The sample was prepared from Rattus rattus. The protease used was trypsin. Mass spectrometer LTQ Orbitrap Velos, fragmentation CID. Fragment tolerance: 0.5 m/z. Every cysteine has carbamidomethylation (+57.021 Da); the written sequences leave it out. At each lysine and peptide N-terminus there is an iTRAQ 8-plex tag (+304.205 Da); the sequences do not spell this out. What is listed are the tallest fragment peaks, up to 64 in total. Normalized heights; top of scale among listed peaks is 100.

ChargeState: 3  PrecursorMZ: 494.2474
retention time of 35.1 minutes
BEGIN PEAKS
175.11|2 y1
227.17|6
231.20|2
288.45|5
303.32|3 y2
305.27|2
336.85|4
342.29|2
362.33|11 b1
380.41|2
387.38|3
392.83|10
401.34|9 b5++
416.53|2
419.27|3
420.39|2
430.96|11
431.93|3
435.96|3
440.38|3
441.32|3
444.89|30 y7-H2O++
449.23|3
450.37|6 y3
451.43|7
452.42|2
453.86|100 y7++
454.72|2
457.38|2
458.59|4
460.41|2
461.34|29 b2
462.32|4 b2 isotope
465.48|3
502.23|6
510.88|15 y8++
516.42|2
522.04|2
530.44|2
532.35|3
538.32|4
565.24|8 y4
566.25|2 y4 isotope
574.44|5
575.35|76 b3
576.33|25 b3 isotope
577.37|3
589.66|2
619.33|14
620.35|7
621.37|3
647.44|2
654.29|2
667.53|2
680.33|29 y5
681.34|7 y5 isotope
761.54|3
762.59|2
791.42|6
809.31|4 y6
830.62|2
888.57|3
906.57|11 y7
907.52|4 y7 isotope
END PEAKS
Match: GVNPEDDFQR - confident
Modifications: only the fixed ones | Chemical formula: C56[13C]7H97N18[15N]O22 | Calculated monoisotopic mass: 1479.7261 Da | Intensity explained: 70% | Bond coverage: 9 of 9 | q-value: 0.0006 | Protein: EBNA1 binding protein 2 (Ebna1bp2, M0RDZ0) | Protein positions: 95-104 | Neutral mass: 1479.720 Da